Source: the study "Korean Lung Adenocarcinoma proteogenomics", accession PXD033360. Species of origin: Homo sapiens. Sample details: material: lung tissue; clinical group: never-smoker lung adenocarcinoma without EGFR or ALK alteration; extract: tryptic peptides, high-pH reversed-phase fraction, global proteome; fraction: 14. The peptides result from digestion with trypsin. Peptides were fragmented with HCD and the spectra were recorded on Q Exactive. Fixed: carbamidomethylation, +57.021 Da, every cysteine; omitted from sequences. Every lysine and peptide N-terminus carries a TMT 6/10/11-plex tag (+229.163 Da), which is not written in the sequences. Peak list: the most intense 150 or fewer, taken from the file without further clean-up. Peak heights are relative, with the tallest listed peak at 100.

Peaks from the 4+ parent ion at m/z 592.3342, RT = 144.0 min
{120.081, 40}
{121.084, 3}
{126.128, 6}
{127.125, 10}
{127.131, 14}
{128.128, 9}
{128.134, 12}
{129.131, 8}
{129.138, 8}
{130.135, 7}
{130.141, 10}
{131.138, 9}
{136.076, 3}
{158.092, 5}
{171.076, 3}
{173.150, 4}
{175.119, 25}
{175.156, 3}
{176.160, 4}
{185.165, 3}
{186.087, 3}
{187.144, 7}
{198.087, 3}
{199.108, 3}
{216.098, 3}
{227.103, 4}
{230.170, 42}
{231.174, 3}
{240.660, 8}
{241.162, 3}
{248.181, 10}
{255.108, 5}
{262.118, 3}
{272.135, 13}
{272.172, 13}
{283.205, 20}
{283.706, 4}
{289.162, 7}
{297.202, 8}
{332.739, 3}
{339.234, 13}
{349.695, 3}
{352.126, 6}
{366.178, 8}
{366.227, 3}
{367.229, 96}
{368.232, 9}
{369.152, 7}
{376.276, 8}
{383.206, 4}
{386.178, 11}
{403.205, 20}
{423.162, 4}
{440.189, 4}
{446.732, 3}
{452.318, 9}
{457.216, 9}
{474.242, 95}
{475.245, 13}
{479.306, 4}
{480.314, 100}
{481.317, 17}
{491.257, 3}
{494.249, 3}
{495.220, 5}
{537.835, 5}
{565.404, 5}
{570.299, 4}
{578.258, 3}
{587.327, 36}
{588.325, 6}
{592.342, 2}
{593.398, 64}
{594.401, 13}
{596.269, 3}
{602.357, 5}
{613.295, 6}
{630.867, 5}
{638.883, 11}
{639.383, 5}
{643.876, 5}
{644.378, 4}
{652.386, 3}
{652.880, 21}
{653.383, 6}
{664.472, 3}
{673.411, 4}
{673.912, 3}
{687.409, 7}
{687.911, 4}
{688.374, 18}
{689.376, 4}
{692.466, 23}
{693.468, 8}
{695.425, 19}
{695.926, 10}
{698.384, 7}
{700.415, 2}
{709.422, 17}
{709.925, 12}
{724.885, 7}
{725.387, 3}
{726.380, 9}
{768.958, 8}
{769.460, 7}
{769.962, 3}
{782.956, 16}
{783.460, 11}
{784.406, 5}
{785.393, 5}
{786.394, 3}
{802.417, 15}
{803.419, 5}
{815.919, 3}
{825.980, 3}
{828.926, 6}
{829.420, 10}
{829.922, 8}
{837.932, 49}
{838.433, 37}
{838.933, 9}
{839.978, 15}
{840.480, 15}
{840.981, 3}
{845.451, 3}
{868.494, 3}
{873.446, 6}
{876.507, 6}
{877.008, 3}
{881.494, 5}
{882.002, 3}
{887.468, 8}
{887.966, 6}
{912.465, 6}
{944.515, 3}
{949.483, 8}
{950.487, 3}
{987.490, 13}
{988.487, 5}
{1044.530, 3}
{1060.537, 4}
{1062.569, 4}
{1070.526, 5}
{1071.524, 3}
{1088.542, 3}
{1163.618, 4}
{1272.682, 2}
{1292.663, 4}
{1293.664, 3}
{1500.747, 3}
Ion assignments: 175.119 y1 +R | 289.162 y2 +N | 403.205 y3 +N | 474.242 y4 +A | 587.327 y5 +L | 688.374 y6 +T | 802.417 y7 +N | 949.483 y8 +F | 1062.569 y9 +L | 1163.618 y10 +T | 1292.663 y11 +E | 724.885 y12^2 +R | 837.932 y14^2 +PE | 887.468 y15^2 +V | 367.229 b1 +H | 480.314 b2 +L | 240.660 b2^2 | 297.202 b3^2 +L | 692.466 b4 +V | 537.835 b7^2 +PER | 602.357 b8^2 +E | 652.880 b9^2 +T | 709.422 b10^2 +L | 782.956 b11^2 +F | 839.978 b12^2 +N | 158.092 y1-17 | 272.135 y2-17 | 386.178 y3-17 | 457.216 y4-17 | 570.299 y5-17 | 784.406 y7-18 | 785.393 y7-17 | 828.926 y14-18^2 | 829.420 y14-17^2 | 643.876 b9-18^2 | 700.415 b10-18^2 | 881.494 b13-18^2 | 339.234 a1 | 452.318 a2 | 565.404 a3 | 664.472 a4 | 186.087 int AN | 198.087 int NT-18 | 199.108 int PE-28 | 216.098 int NT | 227.103 int PE | 262.118 int FN | 383.206 int PER | 613.295 int PERET | 726.380 int PERETL | 120.081 imm(F) | 230.170 tag ion | 126.128 reporter | 127.125 reporter | 127.131 reporter | 128.128 reporter | 128.134 reporter | 129.131 reporter | 129.138 reporter | 130.135 reporter | 130.141 reporter | 131.138 reporter | 121.084 imm(F) 13C | 231.174 tag ion 13C | 241.162 b2^2 13C | 368.232 b1 13C | 475.245 y4 13C | 481.317 b2 13C | 588.325 y5 13C | 644.378 b9-18^2 13C | 653.383 b9^2 13C | 689.376 y6 13C | 693.468 b4 13C | 709.925 b10^2 13C | 725.387 y12^2 13C | 783.460 b11^2 13C | 786.394 y7-17 13C | 803.419 y7 13C | 829.922 y14-17^2 13C | 838.433 y14^2 13C | 838.933 y14^2 13C2 | 840.480 b12^2 13C | 840.981 b12^2 13C2 | 882.002 b13-18^2 13C | 887.966 y15^2 13C | 950.487 y8 13C | 1293.664 y11 13C
Top candidate: HLLVPERETLFNTLANNR, confident, 99%
Modified residues: only the fixed ones
Error: +0.3 ppm
Intensity explained: 74%
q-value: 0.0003
Source protein: Nuclear pore complex protein Nup214 (NUP214, P35658)
Protein positions: 848-865
Species: Homo sapiens
Observed mass: 2365.308 Da